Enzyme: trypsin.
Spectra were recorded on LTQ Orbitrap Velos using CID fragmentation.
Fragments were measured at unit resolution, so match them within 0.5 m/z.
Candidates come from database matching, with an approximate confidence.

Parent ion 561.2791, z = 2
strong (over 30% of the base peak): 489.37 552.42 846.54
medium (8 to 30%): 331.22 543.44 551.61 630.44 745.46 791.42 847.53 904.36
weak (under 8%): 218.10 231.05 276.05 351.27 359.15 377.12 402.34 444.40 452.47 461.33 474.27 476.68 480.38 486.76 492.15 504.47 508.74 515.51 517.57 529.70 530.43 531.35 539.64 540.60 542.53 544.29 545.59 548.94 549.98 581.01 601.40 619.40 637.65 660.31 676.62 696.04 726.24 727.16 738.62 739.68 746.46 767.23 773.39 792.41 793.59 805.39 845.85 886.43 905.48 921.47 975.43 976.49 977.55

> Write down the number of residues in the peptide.
11 residues.

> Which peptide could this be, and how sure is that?
SGMTDDAIIAK
Confidence: 0.99

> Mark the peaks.
prec-H2O(2+) = 552.42 | y8 = 846.54 | y9(2+) = 489.37 | y7 = 745.46 | y8 iso1 = 847.53 | b9 = 904.36 | y3 = 331.22 | b8 = 791.42 | y6 = 630.44 | b4 = 377.12 | y7 iso1 = 746.46 | y4 = 444.40 | b10 = 975.43 | b3 = 276.05 | b5 = 492.15 | y9 = 977.55 | b8-H2O = 773.39 | y2 = 218.10 | b4-H2O = 359.15 | b9-H2O = 886.43 | b7-H2O = 660.31 | b10 iso1 = 976.49 | b9 iso1 = 905.48 | b8 iso1 = 792.41

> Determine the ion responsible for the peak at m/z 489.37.
m/z 489.37 corresponds to y9(2+), i.e. the last 9 residues (MTDDAIIAK), charge 2+.